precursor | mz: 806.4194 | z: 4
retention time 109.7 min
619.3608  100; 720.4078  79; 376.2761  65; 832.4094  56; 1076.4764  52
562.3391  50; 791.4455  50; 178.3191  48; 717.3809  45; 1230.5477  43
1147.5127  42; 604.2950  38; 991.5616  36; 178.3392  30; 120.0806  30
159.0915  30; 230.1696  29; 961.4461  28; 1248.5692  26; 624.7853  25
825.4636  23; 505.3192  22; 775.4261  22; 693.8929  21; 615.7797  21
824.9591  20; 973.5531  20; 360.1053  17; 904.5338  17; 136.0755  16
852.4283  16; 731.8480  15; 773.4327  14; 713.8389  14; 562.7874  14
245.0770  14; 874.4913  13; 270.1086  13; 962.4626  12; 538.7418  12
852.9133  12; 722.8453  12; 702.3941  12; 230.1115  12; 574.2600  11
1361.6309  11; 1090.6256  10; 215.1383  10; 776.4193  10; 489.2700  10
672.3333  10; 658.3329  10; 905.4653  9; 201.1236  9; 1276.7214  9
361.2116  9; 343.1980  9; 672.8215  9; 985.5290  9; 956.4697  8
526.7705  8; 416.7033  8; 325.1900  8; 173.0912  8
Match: [+229.1629]-MQDLDEDATLTQLATAWVSLATGGEK[+229.1629]
Match probability: 0.99
Alternatives: none close
Modified residues: a TMT 6/10/11-plex tag on the N-terminus and a TMT 6/10/11-plex tag on K26
Theoretical neutral mass: 3221.6532 Da
Precursor error: -1.4 ppm
Bonds covered: 20 of 25
From protein: Coatomer subunit epsilon (COPE, O14579)
Measured neutral mass: 3221.648 Da
Peak annotations: immonium W at 159.09, internal AT at 173.09, internal SL at 201.12, internal TL at 215.14, internal TQ at 230.11, whole tag at 230.17, internal DE at 245.08, internal LTQ at 343.20, internal DED at 360.11, b1 at 361.21, y1 at 376.28, b2 at 489.27, y2 at 505.32, y3 at 562.34, b3 at 604.30, y4 at 619.36, y5-H2O at 702.39, b4 at 717.38, y5 at 720.41, y6-H2O at 773.43, y6 at 791.45, b5 at 832.41, y7 at 904.53, b6 at 961.45, y8-H2O at 973.55, y8 at 991.56, b7 at 1076.48, y9 at 1090.63, b8 at 1147.51, b9-H2O at 1230.55, b9 at 1248.57, y10 at 1276.72, b10 at 1361.63

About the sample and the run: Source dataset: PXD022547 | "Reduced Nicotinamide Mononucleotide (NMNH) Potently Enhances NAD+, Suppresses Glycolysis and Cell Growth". The sample originates from Homo sapiens. Experimental condition: material: cultured cells. The peptides come from proteins digested with trypsin. Instrument used: Orbitrap Fusion Lumos. Fragmentation used: HCD.